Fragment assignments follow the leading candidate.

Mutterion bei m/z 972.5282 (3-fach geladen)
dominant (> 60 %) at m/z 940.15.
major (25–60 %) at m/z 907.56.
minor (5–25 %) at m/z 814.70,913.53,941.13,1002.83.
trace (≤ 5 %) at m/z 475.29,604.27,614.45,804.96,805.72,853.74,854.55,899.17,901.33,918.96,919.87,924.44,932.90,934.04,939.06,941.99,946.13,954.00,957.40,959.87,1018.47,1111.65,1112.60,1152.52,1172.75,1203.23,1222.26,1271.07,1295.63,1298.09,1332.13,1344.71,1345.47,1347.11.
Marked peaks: {"940.15": "precursor-H3PO4+++", "1002.83": "b13-H3PO4++", "1111.65": "b7-H3PO4+", "1112.60": "b7-H3PO4+ M+1"}
Candidates, best first:
1. (+229.16)-SPAEAK(+229.16)S(+79.97)PAEAK(+229.16)S(+79.97)PIEVK(+229.16): 0.70
2. (+229.16)-S(+79.97)PAEAK(+229.16)SPAEAK(+229.16)S(+79.97)PIEVK(+229.16): 0.15
Localization is not certain.
Species: Mus musculus

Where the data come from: Species of origin: Mus musculus. The sample: material: striatum; treatment: L-DOPA; extract: phosphopeptide enrichment (Fe-NTA). Proteins were proteolysed with trypsin. Instrument and fragmentation method: Orbitrap Fusion, CID. Fragments were measured at unit resolution, so match them within 0.5 m/z.